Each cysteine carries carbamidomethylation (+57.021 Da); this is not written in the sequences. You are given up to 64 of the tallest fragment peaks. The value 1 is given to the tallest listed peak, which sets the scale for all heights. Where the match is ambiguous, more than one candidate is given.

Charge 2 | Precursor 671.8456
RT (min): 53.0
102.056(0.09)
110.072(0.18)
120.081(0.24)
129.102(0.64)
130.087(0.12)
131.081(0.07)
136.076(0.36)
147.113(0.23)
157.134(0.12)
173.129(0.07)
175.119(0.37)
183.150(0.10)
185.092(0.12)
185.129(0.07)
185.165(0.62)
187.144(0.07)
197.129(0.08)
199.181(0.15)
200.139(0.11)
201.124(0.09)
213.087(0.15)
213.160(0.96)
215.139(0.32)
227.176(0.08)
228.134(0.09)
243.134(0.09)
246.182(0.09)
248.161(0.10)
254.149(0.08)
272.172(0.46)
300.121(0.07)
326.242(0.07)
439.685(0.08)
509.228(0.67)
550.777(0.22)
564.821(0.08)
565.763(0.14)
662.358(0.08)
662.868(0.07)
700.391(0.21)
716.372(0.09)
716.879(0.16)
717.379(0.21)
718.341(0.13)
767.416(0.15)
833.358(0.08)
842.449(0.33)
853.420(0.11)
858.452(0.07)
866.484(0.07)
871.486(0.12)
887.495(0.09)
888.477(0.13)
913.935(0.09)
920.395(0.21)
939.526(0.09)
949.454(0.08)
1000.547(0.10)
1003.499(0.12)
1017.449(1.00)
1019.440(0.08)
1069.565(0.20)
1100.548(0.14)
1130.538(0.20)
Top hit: VILPSDEELGDR
Probability correct: 0.99
Modifications: none
Chemical formula: C57H95N15O22
Calculated mass: 1341.6776 Da
Explained intensity: 38%
Bonds covered: 6 of 11
Protein: NADH dehydrogenase [ubiquinone] 1 beta subcomplex subunit 11, mitochondrial (103317220, A0A7M7HF70)
Residues the ladder does not order: V1-I2, E7-D11
Ion assignments: imm(E) 102.06; y1 175.12; a2 185.17; b2 213.16; int PSD 300.12; b3 326.24; y9++ 509.23; y10++ 565.76; y6 718.34; y7 833.36; y8 920.40; y9 1017.45; y10 1130.54

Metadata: The specimen is from Nasonia vitripennis. Digestion was done with trypsin. The experiment used Q Exactive HF as its mass spectrometer.